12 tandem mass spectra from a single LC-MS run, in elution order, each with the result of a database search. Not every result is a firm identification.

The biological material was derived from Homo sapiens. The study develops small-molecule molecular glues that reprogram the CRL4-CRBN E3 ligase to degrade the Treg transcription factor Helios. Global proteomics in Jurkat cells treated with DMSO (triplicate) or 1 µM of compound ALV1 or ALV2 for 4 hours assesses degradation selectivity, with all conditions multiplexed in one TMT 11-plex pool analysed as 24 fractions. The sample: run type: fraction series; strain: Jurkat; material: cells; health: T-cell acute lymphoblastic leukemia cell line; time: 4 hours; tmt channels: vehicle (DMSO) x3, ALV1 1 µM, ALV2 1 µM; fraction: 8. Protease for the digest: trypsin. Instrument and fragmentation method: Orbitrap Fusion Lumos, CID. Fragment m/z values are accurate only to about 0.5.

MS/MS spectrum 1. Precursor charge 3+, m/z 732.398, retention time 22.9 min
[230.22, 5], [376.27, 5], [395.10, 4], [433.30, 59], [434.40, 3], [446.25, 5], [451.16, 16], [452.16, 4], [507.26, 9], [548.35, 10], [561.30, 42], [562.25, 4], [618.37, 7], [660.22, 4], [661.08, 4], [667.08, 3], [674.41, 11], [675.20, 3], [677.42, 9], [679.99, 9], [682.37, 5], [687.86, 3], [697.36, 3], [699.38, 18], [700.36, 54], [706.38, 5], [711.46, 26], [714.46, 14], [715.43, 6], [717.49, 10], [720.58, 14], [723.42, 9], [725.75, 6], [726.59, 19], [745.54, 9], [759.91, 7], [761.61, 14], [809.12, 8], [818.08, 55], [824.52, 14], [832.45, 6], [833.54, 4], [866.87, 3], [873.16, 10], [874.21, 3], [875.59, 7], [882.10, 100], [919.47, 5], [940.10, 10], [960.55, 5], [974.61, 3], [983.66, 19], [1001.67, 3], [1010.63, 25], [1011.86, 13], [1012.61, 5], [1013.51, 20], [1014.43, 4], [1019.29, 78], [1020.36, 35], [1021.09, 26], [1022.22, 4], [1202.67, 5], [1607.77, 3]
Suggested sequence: [TMT6plex]-SEDIASQSNK[TMT6plex]EN[Deamidated]GK[TMT6plex]
Confidence: 99%
Formula: C83[13C]12H158N21[15N]3O34 | Bonds covered: 11 of 13 | Neutral mass: 2194.172 Da | Residues the ladder does not order: S8-K10
Assigned peaks: 376.27 y1 | 433.30 y2 | 548.35 y3 | 677.42 y4 | 618.37 y7++ | 682.37 y8++ | 761.61 y10++ | 818.08 y11++ | 875.59 y12++ | 940.10 y13++ | 446.25 b2 | 561.30 b3 | 674.41 b4 | 745.54 b5 | 832.45 b6 | 960.55 b7 | 759.91 b10++ | 824.52 b11++ | 882.10 b12++ | 809.12 y11-H2O++ | 873.16 b12-H2O++ | 434.40 y2 13C | 562.25 b3 13C

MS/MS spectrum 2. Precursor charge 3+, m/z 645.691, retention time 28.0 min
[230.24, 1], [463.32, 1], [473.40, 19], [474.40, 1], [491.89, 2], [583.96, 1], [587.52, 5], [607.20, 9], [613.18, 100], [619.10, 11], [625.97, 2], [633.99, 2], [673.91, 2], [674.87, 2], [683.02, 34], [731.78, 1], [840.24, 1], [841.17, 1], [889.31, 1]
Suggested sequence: [TMT6plex]-K[TMT6plex]PGPSGPSES[Phospho]PK[TMT6plex]
Confidence: 75%
Neutral mass: 1934.051 Da
Assigned peaks: 473.40 y2 | 674.87 y11++ | 587.52 b1 | 625.97 y11-H3PO4++ | 683.02 b10-H3PO4++ | 613.18 precursor-H3PO4+++ | 474.40 y2 13C

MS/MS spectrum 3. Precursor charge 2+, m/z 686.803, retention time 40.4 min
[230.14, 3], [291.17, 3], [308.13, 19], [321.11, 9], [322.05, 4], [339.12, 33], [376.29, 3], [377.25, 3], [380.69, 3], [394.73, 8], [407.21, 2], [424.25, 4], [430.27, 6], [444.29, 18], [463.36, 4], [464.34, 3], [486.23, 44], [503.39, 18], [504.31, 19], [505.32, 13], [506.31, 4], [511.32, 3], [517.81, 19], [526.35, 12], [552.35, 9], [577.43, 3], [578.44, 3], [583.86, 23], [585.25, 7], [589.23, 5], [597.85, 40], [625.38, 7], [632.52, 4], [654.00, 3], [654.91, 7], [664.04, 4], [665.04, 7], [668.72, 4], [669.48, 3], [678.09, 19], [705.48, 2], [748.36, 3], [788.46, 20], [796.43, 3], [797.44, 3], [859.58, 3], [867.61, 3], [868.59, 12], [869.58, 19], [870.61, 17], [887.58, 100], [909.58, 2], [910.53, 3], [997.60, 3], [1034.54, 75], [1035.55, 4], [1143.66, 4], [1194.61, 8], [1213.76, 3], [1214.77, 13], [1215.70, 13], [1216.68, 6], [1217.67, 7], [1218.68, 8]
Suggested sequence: [TMT6plex]-GHSNYVFC[Carbamidomethyl]C[Carbamidomethyl]
Confidence: 99%
Formula: C56[13C]4H86N15[15N]O17S2 | Bonds covered: 7 of 8 | Neutral mass: 1371.591 Da | Residues the ladder does not order: G1-H2
Assigned peaks: 339.12 y2 | 486.23 y3 | 585.25 y4 | 748.36 y5 | 424.25 b2 | 511.32 b3 | 625.38 b4 | 788.46 b5 | 394.73 b5++ | 887.58 b6 | 444.29 b6++ | 1034.54 b7 | 517.81 b7++ | 1194.61 b8 | 597.85 b8++ | 321.11 y2-H2O | 869.58 b6-H2O | 859.58 a6 | 678.09 precursor-H2O++ | 1035.55 b7 13C

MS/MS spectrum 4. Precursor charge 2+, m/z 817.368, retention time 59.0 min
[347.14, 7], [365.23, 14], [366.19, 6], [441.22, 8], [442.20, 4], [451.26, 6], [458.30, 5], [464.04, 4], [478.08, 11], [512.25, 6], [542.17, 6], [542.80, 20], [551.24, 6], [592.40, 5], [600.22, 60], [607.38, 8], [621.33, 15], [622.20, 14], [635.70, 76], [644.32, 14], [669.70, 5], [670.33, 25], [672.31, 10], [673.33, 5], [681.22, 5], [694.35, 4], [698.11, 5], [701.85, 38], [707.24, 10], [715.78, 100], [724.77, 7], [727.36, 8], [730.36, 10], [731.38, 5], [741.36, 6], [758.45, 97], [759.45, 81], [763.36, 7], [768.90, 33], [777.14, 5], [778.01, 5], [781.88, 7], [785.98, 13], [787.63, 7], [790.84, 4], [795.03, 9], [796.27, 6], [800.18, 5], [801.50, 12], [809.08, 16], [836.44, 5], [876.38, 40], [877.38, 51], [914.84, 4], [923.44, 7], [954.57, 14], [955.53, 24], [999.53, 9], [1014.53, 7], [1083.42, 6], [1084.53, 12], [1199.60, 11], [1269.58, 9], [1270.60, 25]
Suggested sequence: [TMT6plex]-NNYHPVEDAC[Carbamidomethyl]W
Confidence: 99%
Formula: C69[13C]4H101N18[15N]O22S | Bonds covered: 6 of 10 | Neutral mass: 1632.721 Da | Residues the ladder does not order: N1-N2, P5-V6, D8-A9, C10-W11
Assigned peaks: 365.23 y2 | 551.24 y4 | 876.38 y7 | 458.30 b2 | 621.33 b3 | 758.45 b4 | 954.57 b6 | 478.08 b6++ | 1269.58 b9 | 635.70 b9++ | 347.14 y2-H2O | 441.22 b2-NH3 | 741.36 b4-NH3 | 730.36 a4

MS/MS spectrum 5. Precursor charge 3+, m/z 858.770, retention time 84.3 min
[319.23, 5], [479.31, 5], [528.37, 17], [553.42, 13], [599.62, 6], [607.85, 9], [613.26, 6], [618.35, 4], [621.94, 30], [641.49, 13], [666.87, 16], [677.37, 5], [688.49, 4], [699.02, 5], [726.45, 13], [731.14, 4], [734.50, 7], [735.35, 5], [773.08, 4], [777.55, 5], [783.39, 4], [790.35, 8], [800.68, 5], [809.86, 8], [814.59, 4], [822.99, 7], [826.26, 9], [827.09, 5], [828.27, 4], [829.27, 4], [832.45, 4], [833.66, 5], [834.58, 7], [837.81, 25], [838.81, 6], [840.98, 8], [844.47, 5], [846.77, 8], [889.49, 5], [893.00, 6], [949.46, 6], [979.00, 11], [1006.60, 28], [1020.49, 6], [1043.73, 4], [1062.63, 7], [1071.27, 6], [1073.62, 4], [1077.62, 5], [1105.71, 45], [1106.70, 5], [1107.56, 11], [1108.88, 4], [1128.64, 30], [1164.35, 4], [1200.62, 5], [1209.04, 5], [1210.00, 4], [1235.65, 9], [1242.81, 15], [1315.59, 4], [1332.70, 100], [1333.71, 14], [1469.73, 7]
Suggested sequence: [TMT6plex]-QAVINGPN[Ammonia-loss]VHPGASMVINEDGSR
Confidence: 65%
Other contenders: [TMT6plex]-QAVIN[Ammonia-loss]GPNVHPGASMVINEDGSR (5%)
These differ only in where the modification sits.
Neutral mass: 2573.288 Da
Assigned peaks (first sequence): 319.23 y3 | 677.37 y6 | 790.35 y7 | 889.49 y8 | 1020.49 y9 | 1107.56 y10 | 1235.65 y12 | 618.35 y12++ | 1332.70 y13 | 666.87 y13++ | 1469.73 y14 | 833.66 y16++ | 1073.62 y21++ | 528.37 b3 | 641.49 b4 | 1105.71 b9 | 553.42 b9++ | 1242.81 b10 | 621.94 b10++ | 699.02 b12++ | 734.50 b13++ | 893.00 b16++ | 1071.27 b19++ | 1128.64 b20++ | 1200.62 b22++ | 1006.60 b8 or b18++ | 1106.70 b9 13C | 1333.71 y13 13C

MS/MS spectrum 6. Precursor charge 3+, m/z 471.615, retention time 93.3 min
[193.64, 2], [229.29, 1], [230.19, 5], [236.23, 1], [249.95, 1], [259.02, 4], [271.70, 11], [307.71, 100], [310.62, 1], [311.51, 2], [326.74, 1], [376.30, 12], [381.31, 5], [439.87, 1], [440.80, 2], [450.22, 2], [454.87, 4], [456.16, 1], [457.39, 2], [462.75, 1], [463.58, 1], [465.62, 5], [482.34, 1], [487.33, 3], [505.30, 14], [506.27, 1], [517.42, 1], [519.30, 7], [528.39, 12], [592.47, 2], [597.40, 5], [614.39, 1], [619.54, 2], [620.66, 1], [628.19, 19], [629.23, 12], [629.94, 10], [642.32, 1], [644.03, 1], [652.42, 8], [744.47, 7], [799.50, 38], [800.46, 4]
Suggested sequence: [TMT6plex]-RLDFFEK[TMT6plex]
Confidence: 99%
Formula: C61[13C]8H107N13[15N]2O16 | Bonds covered: 5 of 6 | Neutral mass: 1411.823 Da | Residues the ladder does not order: L2-D3
Assigned peaks: 376.30 y1 | 505.30 y2 | 652.42 y3 | 799.50 y4 | 193.64 b1++ | 307.71 b3++ | 381.31 b4++ | 454.87 b5++ | 519.30 b6++ | 487.33 y2-H2O | 597.40 b3-NH3 | 744.47 b4-NH3 | 506.27 y2 13C | 800.46 y4 13C

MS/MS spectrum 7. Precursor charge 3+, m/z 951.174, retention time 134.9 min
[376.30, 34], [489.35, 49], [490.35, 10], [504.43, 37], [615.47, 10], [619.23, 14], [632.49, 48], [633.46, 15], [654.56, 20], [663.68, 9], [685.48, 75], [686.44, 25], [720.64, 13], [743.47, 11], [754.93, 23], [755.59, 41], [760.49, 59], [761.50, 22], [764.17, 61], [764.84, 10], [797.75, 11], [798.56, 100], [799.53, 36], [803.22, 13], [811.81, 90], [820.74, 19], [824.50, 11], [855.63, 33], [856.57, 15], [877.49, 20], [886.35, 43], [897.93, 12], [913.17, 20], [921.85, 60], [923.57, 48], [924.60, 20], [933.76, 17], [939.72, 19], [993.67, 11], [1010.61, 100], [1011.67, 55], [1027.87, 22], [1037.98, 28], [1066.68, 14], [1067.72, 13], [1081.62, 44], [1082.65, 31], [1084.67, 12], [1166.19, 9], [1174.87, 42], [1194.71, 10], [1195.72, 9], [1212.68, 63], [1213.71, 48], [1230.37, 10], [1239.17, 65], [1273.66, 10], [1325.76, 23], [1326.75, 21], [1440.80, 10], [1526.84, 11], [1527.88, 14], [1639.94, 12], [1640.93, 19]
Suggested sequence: [TMT6plex]-SATPVLGPNSTANSIMASYQQQK[TMT6plex]
Confidence: 99%
Formula: C117[13C]8H205N31[15N]2O40S | Bonds covered: 14 of 22 | Neutral mass: 2850.500 Da | Residues the ladder does not order: S1-T3, P4-V5, P8-N9, S10-N13, S14-I15
Assigned peaks: 376.30 y1 | 504.43 y2 | 632.49 y3 | 760.49 y4 | 923.57 y5 | 1010.61 y6 | 1081.62 y7 | 1212.68 y8 | 1027.87 y17++ | 489.35 b3 | 685.48 b5 | 798.56 b6 | 855.63 b7 | 1066.68 b9 | 720.64 b13++ | 1639.94 b15 | 820.74 b15++ | 886.35 b16++ | 921.85 b17++ | 1174.87 b21++ | 615.47 y3-NH3 | 743.47 y4-NH3 | 993.67 y6-NH3 | 1194.71 y8-H2O | 663.68 b12++ or y9++ | 754.93 b14-H2O++ or y11-H2O++ | 764.17 y11++ or b14++ | 1325.76 y9 or b12 | 1526.84 y11 or b14 | 490.35 b3 13C | 633.46 y3 13C | 686.44 b5 13C | 761.50 y4 13C | 856.57 b7 13C | 924.60 y5 13C | 1011.67 y6 13C | 1082.65 y7 13C | 1195.72 y8-H2O 13C | 1213.71 y8 13C

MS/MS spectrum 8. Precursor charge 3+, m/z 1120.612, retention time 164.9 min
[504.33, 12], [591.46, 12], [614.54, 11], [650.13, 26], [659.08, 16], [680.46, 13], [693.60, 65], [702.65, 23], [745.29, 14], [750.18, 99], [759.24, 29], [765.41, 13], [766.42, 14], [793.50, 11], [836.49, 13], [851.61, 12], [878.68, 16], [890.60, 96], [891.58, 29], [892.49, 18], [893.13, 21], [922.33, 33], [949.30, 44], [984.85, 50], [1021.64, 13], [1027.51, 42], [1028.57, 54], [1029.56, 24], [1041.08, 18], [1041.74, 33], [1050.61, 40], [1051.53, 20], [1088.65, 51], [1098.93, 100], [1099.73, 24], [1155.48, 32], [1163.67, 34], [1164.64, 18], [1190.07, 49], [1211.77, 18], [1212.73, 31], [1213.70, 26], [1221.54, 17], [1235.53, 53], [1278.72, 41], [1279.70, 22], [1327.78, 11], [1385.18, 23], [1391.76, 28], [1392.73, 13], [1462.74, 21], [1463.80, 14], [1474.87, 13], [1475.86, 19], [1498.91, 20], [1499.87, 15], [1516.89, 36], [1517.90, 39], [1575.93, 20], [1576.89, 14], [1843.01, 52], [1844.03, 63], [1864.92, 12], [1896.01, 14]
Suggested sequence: [TMT6plex]-QVASHVGLHSASIPGILALDLC[Carbamidomethyl]PSDTNK[TMT6plex] at M+1
Confidence: 75%
Other contenders: [TMT6plex]-Q[Deamidated]VASHVGLHSASIPGILALDLC[Carbamidomethyl]PSDTNK[TMT6plex] (25%)
The extra dalton could be deamidation or an isotope peak.
Neutral mass: 3358.814 Da (M+1 peak)
Assigned peaks (first sequence): 591.46 y3 | 793.50 y5 | 890.60 y6 | 1050.61 y7 | 1163.67 y8 | 1278.72 y9 | 1391.76 y10 | 1462.74 y11 | 1575.93 y12 | 1843.01 y15 | 922.33 y15++ | 851.61 b6 | 1021.64 b8 | 659.08 b11++ | 702.65 b12++ | 1516.89 b13 | 759.24 b13++ | 949.30 b17++ | 984.85 b18++ | 1041.08 b19++ | 1098.93 b20++ | 1155.48 b21++ | 1235.53 b22++ | 1385.18 b25++ | 1498.91 b13-H2O | 1051.53 y7 13C | 1164.64 y8 13C | 1279.70 y9 13C | 1392.73 y10 13C | 1463.80 y11 13C | 1517.90 b13 13C | 1576.89 y12 13C | 1844.03 y15 13C

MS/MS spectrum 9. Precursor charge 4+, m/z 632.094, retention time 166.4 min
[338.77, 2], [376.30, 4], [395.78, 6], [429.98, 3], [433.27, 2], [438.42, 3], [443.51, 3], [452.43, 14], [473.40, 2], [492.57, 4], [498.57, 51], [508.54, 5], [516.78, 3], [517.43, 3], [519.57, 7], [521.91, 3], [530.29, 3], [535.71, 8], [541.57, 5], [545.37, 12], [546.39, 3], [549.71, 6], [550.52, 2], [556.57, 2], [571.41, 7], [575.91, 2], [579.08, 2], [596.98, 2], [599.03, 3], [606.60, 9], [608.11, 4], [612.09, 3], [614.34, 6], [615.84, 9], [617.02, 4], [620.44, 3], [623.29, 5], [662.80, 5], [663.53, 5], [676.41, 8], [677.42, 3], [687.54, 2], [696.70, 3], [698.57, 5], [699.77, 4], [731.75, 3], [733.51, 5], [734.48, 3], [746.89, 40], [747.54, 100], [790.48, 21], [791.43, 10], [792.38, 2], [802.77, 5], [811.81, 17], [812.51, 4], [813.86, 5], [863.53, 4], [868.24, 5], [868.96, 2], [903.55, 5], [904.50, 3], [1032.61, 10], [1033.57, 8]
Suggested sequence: [TMT6plex]-M[Oxidation]DTSIK[TMT6plex]NQTQ[Deamidated]LNTTWLR
Confidence: 60%
Other contenders: [TMT6plex]-M[Oxidation]DTSIK[TMT6plex]NQTQLN[Deamidated]TTWLR (10%); [TMT6plex]-M[Oxidation]DTSIK[TMT6plex]NQTQLNTTWLR at M+1 (10%); [TMT6plex]-DSIMNIEPAILVMHHSMK[TMT6plex] at M+1 (10%)
Neutral mass: 2524.347 Da
Assigned peaks (first sequence): 676.41 y5 | 790.48 y6 | 903.55 y7 | 452.43 y7++ | 1032.61 y8 | 747.54 b9++ | 811.81 b10++ | 677.42 y5 13C | 791.43 y6 13C | 904.50 y7 13C | 1033.57 y8 13C

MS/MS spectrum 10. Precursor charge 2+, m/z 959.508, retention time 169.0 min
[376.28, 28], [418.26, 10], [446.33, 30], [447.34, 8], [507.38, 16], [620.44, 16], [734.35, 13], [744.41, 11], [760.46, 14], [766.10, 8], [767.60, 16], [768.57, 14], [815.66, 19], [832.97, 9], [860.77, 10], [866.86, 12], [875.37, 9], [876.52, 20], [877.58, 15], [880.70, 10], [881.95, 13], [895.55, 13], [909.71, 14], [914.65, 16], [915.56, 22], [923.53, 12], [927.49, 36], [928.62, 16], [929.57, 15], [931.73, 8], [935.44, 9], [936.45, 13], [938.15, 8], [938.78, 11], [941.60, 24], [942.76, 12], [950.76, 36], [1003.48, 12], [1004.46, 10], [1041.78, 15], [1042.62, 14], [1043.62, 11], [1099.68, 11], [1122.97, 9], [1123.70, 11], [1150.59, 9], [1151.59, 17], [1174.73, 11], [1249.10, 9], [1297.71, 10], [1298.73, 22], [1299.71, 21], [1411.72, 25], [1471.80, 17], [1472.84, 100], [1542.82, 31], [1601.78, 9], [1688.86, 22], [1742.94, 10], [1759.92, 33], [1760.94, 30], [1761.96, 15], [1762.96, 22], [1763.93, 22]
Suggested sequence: [TMT6plex]-SEPSNMQFFLMK[TMT6plex] at M+1
Confidence: 75%
Other contenders: [TMT6plex]-SEPSNMQ[Deamidated]FFLMK[TMT6plex] (20%)
The extra dalton could be deamidation or an isotope peak.
Neutral mass: 1917.001 Da (M+1 peak)
Assigned peaks (first sequence): 376.28 y1 | 507.38 y2 | 620.44 y3 | 767.60 y4 | 914.65 y5 | 1042.62 y6 | 1471.80 y10 | 446.33 b2 | 744.41 b5 | 875.37 b6 | 1003.48 b7 | 1150.59 b8 | 1297.71 b9 | 418.26 a2 | 447.34 b2 13C | 1043.62 y6 13C

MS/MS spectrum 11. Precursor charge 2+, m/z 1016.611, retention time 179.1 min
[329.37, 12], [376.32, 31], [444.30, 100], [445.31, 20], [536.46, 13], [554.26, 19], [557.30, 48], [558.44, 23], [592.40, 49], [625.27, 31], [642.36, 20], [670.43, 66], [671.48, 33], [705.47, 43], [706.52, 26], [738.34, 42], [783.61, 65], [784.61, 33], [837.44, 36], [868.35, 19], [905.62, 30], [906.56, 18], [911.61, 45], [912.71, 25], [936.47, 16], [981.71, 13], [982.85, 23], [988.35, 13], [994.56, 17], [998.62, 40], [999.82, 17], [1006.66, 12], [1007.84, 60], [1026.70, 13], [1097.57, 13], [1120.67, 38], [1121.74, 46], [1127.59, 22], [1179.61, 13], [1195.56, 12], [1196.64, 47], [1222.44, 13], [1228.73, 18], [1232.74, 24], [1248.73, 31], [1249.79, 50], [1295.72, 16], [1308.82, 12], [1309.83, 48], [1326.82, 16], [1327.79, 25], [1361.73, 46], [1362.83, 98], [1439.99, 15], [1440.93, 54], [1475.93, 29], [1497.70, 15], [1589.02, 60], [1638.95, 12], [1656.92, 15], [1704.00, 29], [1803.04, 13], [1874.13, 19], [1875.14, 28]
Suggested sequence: [TMT6plex]-VDLILQN[Deamidated]TTVISEK[TMT6plex]
Confidence: 75%
Other contenders: [TMT6plex]-VDLILQ[Deamidated]NTTVISEK[TMT6plex] (15%)
Neutral mass: 2031.207 Da
Assigned peaks (first sequence): 376.32 y1 | 592.40 y3 | 705.47 y4 | 905.62 y6 | 1006.66 y7 | 1121.74 y8 | 1249.79 y9 | 625.27 y9++ | 1362.83 y10 | 1475.93 y11 | 738.34 y11++ | 1589.02 y12 | 1704.00 y13 | 329.37 b1 | 444.30 b2 | 557.30 b3 | 670.43 b4 | 783.61 b5 | 911.61 b6 | 1026.70 b7 | 1127.59 b8 | 1228.73 b9 | 1327.79 b10 | 1440.93 b11 | 1656.92 b13 | 1232.74 y9-NH3 | 1309.83 b10-H2O | 1638.95 b13-H2O | 1007.84 precursor-H2O++ | 445.31 b2 13C | 558.44 b3 13C | 671.48 b4 13C | 784.61 b5 13C | 906.56 y6 13C | 912.71 b6 13C

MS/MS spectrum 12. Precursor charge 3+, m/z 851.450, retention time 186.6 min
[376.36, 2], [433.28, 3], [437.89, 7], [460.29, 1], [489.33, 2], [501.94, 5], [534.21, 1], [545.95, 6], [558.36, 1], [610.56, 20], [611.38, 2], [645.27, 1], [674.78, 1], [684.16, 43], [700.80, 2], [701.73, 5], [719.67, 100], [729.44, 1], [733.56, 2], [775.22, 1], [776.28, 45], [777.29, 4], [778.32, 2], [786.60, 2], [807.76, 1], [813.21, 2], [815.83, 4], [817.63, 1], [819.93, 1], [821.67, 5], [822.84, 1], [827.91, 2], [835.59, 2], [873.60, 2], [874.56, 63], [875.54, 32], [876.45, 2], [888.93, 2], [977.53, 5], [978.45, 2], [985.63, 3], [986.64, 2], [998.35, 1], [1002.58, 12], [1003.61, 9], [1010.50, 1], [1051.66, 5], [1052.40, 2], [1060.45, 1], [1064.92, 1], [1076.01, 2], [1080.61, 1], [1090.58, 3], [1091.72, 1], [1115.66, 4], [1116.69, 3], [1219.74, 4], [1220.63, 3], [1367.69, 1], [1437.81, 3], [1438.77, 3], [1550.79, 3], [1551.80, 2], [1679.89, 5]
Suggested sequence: [TMT6plex]-VTTMDAELEFAIQPNT[Formyl]TGK[TMT6plex]
Confidence: 75%
Other contenders: [TMT6plex]-VTTMDAELEFAIQPNTT[Formyl]GK[TMT6plex] (15%)
These differ only in where the modification sits.
Neutral mass: 2551.328 Da
Assigned peaks (first sequence): 376.36 y1 | 433.28 y2 | 874.56 y6 | 437.89 y6++ | 1002.58 y7 | 501.94 y7++ | 1115.66 y8 | 977.53 b7 | 1090.58 b8 | 545.95 b8++ | 1219.74 b9 | 610.56 b9++ | 684.16 b10++ | 1437.81 b11 | 719.67 b11++ | 1550.79 b12 | 776.28 b12++ | 985.63 y7-NH3 | 1051.66 b17-H2O++ | 875.54 y6 13C | 978.45 b7 13C | 986.64 y7-NH3 13C | 1003.61 y7 13C | 1091.72 b8 13C | 1116.69 y8 13C | 1220.63 b9 13C | 1551.80 b12 13C